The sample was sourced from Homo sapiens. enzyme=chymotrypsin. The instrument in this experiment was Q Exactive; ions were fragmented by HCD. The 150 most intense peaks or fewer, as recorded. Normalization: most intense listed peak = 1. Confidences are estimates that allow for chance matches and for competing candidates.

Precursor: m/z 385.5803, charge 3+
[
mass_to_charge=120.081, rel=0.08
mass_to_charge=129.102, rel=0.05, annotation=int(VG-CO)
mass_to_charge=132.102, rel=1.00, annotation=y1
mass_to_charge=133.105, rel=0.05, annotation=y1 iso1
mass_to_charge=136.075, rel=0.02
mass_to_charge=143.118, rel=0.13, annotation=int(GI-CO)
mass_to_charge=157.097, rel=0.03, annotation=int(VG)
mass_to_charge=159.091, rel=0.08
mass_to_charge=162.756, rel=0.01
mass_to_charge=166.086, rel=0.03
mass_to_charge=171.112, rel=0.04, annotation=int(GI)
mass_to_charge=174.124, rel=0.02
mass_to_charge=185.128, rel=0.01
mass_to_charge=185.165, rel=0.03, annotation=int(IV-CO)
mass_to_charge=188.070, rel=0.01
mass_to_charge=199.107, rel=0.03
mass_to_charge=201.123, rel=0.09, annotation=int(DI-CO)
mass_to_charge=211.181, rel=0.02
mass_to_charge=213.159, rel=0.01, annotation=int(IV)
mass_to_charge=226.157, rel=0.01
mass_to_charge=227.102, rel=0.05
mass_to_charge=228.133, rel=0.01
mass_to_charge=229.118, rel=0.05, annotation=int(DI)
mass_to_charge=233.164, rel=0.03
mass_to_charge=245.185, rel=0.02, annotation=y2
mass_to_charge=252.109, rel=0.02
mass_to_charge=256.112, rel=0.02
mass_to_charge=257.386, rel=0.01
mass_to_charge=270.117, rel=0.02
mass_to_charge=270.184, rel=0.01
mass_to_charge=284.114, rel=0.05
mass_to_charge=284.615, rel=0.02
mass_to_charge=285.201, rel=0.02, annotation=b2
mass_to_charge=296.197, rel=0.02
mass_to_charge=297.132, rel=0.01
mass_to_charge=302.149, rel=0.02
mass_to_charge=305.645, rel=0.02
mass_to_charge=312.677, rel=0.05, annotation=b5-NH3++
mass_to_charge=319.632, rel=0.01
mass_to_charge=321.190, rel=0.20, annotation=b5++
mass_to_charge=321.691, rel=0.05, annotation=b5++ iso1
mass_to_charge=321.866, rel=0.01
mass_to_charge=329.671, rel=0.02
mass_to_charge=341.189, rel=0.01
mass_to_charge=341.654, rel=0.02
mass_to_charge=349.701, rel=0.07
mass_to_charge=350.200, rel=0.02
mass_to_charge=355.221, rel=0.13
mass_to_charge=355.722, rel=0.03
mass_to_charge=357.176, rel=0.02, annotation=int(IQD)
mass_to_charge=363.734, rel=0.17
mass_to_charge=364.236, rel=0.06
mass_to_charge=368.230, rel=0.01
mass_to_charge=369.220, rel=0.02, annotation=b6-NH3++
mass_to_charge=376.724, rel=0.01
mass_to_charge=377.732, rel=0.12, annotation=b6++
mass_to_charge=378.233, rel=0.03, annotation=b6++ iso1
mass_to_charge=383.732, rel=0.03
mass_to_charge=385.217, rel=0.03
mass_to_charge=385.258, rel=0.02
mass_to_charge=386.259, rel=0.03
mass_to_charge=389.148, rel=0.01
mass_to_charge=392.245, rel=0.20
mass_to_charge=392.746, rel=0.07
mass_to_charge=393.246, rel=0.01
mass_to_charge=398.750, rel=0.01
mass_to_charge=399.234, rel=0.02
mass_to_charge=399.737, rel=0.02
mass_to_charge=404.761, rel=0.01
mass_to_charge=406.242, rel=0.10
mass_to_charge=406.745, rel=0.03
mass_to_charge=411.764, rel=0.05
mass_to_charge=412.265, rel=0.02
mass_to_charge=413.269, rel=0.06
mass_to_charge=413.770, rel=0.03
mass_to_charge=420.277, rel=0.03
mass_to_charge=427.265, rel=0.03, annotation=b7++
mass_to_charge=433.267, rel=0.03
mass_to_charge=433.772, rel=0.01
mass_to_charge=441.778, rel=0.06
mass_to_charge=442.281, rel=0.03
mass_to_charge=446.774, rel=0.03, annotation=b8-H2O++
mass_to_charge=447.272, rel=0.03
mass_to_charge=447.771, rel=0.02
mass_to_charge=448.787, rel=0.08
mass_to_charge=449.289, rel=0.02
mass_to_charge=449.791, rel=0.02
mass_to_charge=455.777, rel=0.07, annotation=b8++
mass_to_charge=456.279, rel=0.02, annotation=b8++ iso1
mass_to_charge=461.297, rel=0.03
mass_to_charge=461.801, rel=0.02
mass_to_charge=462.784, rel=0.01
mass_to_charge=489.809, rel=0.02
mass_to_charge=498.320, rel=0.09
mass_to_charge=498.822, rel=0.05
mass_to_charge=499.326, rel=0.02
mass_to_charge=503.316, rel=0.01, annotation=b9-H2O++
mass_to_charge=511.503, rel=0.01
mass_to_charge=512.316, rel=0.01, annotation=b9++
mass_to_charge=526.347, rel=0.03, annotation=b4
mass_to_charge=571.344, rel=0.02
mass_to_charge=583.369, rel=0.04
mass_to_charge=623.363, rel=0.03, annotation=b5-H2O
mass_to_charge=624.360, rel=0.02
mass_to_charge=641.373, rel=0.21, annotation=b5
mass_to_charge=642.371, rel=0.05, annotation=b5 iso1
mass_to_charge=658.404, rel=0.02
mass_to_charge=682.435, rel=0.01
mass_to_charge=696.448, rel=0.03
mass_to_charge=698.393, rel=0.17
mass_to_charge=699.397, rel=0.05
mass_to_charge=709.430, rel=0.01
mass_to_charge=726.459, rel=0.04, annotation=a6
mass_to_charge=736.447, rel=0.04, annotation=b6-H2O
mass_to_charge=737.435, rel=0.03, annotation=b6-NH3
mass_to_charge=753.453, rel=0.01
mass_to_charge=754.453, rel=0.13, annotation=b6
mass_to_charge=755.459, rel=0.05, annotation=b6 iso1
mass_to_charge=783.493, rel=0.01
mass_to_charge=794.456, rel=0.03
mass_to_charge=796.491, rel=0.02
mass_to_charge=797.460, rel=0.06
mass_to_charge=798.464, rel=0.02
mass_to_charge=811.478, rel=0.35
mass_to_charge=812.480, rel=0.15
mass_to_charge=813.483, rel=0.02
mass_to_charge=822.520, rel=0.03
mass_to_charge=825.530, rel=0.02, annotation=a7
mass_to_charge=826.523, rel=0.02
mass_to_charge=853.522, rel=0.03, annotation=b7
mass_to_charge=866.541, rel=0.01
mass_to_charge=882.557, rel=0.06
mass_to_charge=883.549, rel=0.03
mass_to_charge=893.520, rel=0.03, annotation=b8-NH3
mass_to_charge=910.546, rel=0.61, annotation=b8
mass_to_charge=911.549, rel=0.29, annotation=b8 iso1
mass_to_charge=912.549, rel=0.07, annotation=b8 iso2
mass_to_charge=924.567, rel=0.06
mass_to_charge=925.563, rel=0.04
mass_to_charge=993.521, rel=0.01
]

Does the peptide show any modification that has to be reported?
No reportable modification.

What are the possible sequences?
* KRIQDIVGIL (confidence 0.99)

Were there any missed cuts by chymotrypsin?
The peptide contains none.

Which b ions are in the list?
b2, b4, b5, b6, b7, b8 and b9.